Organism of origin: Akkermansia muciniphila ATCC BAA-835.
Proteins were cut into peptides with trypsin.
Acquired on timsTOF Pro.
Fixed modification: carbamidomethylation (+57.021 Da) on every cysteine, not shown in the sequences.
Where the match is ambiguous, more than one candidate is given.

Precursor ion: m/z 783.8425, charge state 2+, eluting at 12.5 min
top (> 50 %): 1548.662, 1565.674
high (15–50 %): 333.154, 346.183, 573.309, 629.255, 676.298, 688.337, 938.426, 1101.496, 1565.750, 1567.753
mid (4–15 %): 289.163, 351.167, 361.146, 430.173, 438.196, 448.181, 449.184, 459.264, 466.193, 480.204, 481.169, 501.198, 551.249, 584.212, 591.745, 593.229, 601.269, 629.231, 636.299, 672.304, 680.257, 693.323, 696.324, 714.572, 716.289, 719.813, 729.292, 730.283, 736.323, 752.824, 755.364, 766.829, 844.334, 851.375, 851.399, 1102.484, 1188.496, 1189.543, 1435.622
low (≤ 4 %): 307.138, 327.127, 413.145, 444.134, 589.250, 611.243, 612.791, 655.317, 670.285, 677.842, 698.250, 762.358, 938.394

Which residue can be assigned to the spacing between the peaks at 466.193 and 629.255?
Peak-to-peak difference 163.062; matches tyrosine (Y), residue mass 163.063.

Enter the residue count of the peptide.
Peptide length = 14 residues.

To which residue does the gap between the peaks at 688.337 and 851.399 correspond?
With a residue mass of 163.063, tyrosine (Y) matches the gap of 163.062.

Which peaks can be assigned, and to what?
* 289.163 = y(2)
* 346.183 = y(3)
* 361.146 = b(4)-H2O
* 438.196 = a(5)
* 448.181 = b(5)-H2O
* 459.264 = y(4)
* 466.193 = b(5)
* 501.198 = internal-YSYS
* 551.249 = y(9)^2+
* 573.309 = y(5)
* 611.243 = b(6)-H2O
* 629.255 = b(6)
* 676.298 = y(11)^2+
* 688.337 = y(6)
* 716.289 = b(7)
* 851.399 = y(7)
* 938.426 = y(8)
* 1101.496 = y(9)
* 1435.622 = y(12)-NH3

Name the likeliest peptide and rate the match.
GGTYSYSYDNIGNR
How sure: 99%
Close rivals: none in contention

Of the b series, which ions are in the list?
b5, b6 and b7.

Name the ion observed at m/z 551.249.
The signal at m/z 551.249 is annotated y(9)^2+: the last 9 residues (YSYDNIGNR), charge 2+.

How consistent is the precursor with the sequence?
Error -2.7 ppm vs. calculated m/z 783.8446.